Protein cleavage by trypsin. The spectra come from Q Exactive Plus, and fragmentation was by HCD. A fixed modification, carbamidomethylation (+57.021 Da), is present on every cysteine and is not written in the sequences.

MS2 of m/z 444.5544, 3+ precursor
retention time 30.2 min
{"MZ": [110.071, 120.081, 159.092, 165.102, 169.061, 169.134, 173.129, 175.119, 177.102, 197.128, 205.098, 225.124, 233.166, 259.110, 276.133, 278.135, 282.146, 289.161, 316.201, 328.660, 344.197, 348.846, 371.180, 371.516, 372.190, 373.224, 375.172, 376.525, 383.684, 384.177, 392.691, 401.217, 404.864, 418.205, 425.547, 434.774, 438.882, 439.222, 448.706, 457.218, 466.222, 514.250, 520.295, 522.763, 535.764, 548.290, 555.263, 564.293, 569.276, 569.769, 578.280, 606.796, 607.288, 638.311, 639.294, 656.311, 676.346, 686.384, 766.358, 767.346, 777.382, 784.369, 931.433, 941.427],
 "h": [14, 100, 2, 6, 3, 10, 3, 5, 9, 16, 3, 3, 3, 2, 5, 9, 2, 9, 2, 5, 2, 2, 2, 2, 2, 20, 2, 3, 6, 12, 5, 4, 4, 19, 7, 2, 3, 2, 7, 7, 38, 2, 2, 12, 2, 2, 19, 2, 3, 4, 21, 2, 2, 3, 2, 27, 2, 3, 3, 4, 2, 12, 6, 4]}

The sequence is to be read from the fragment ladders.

Precursor m/z 444.5544 at 3+ works out to 1330.641 Da neutral mass.

y ladder, starting at 19.018 for water plus a proton, read from the C-terminus:
y1 175.119: +156.101 = R
y2 289.161: +114.042 = N
y3 418.205: +129.044 = E
y4 555.263: +137.058 = H
y5 656.311: +101.048 = T
y6 784.369: +128.058 = Q
y7 931.433: +147.064 = F
Taking the last y ion from MH+ leaves 400.22 = a gap, left open

b series, read from the N-terminus, beginning at a proton (1.007):
b2 205.098: +204.091 = maybe F + G; order not shown
b4 401.217: +196.119 = maybe P + V; order not shown
b5 548.290: +147.073 = F
b6 676.346: +128.056 = Q
b7 777.382: +101.036 = T

These steps get as far as <204.091><196.119>FQTHENR, leaving the gaps open.

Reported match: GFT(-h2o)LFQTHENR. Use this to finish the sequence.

GF weighs 204.090, for the gap of 204.091.
T(-h2o)L weighs 196.121, for the gap of 196.119.
The peptide's calculated mass is 1330.642 Da.

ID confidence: high, 90%
What each peak is: 110.07 is imm. H | 120.08 is imm. F | 169.13 is T(-h2o)L-CO internal | 175.12 is y1 | 177.10 is a2 | 197.13 is T(-h2o)L internal | 205.10 is b2 | 276.13 is FQ internal | 278.14 is y4(2+) | 289.16 is y2 | 328.66 is y5(2+) | 344.20 is FT(-h2o)L internal | 348.85 is y8(3+) | 373.22 is a4 | 376.53 is y9(3+) | 383.68 is y6-H2O(2+) | 384.18 is y6-NH3(2+) | 392.69 is y6(2+) | 401.22 is b4 | 418.21 is y3 | 425.55 is y10(3+) | 438.88 is precursor-NH3(3+) | 457.22 is y7-H2O(2+) | 466.22 is y7(2+) | 514.25 is y8-NH3(2+) | 520.30 is a5 | 522.76 is y8(2+) | 548.29 is b5 | 555.26 is y4 | 639.29 is y5-NH3 | 656.31 is y5 | 676.35 is b6 | 766.36 is y6-H2O | 767.35 is y6-NH3 | 777.38 is b7 | 784.37 is y6 | 931.43 is y7